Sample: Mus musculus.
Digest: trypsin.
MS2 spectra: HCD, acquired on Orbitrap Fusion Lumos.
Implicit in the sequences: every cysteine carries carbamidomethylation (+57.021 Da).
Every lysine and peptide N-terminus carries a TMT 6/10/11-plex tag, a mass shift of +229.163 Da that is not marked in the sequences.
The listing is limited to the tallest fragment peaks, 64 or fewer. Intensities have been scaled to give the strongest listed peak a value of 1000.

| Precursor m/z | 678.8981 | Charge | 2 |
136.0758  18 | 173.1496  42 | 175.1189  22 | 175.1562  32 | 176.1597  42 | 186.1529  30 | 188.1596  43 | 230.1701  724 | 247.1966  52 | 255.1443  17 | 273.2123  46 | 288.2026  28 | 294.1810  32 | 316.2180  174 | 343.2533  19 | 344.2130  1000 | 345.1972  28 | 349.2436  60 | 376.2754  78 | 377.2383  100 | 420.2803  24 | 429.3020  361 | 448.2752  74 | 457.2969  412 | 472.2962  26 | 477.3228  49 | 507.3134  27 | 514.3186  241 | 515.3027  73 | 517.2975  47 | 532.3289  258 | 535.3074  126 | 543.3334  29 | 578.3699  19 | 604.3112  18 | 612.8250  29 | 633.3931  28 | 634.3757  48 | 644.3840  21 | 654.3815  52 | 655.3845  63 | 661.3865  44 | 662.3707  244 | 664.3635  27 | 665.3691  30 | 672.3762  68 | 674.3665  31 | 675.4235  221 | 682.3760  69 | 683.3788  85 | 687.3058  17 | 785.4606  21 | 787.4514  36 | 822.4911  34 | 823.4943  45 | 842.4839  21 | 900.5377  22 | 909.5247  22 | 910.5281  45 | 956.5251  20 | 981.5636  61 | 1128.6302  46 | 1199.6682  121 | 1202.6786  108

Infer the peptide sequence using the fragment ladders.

From precursor m/z 678.8981 and charge 2+, the neutral mass comes to 1355.782 Da.

y series, C-terminal end first, starting from the mass of water plus a proton (19.018):
y1 376.2754: +357.2576 = K(+229.16)
y2 477.3228: +101.0474 = T
y3 578.3699: +101.0471 = T
y4 675.4235: +97.0536 = P
y5 822.4911: +147.0676 = F
y6 909.5247: +87.0336 = S
Interval from the last y ion to the full peptide (MH+): 447.26 = a gap (could be A + F, after taking off the terminal +229.16, in either order)

In the b series, reading runs from the N-terminus and begins at a proton (1.007):
b1 377.2383: +376.2310 = F with the terminal +229.16
b2 448.2752: +71.0369 = A
b3 535.3074: +87.0322 = S
b4 682.3760: +147.0686 = F

So the match is FASFPTTK, and its mass works out to 1355.785 Da.

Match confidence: 99%
Ions assigned: {"230.1701": "tag ion", "349.2436": "a1+", "376.2754": "y1+", "377.2383": "b1+", "420.2803": "a2+", "448.2752": "b2+", "477.3228": "y2+", "507.3134": "a3+", "517.2975": "b3-H2O+", "535.3074": "b3+", "578.3699": "y3+", "654.3815": "a4+", "664.3635": "b4-H2O+", "675.4235": "y4+", "682.3760": "b4+", "822.4911": "y5+", "909.5247": "y6+"}